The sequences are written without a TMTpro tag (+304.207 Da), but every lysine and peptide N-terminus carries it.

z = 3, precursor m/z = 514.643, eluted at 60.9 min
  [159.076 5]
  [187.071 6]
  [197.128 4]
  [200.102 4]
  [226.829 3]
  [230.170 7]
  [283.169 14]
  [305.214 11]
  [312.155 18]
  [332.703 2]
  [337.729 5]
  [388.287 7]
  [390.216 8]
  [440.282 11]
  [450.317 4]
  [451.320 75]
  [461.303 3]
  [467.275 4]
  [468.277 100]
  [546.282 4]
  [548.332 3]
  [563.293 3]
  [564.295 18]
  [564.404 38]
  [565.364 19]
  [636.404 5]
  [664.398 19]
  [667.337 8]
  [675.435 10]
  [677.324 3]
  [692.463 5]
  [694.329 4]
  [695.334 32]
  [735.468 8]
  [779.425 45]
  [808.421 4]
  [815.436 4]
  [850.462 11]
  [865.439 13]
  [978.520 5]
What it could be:
- YPVDAQLK: secure, 99%
Modifications: only the fixed ones
Elemental formula: C59[13C]14H118N12[15N]4O19
Backbone bonds with an ion: 6 of 7
Precursor neutral mass: 1540.907 Da
Peak annotations:
mz,ion
159.076,int. DA-CO
187.071,int. DA
197.128,int. PV
200.102,int. AQ
305.214,tag ion
312.155,int. PVD
440.282,a1+
451.320,y1+
468.277,b1+
564.404,y2+
636.404,a3+
664.398,b3+
675.435,y3-NH3+
692.463,y3+
779.425,b4+
850.462,b5+
978.520,b6+
Probably co-isolated: DGSMIGLNK, 3+, precursor 514.97. Ions: b3+ 564.295, y2+ 565.364, b4+ 695.334, y4+ 735.468, b5+ 808.421, b6+ 865.439

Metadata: Enzymatic digestion was performed using trypsin. Instrument: Orbitrap Fusion Lumos.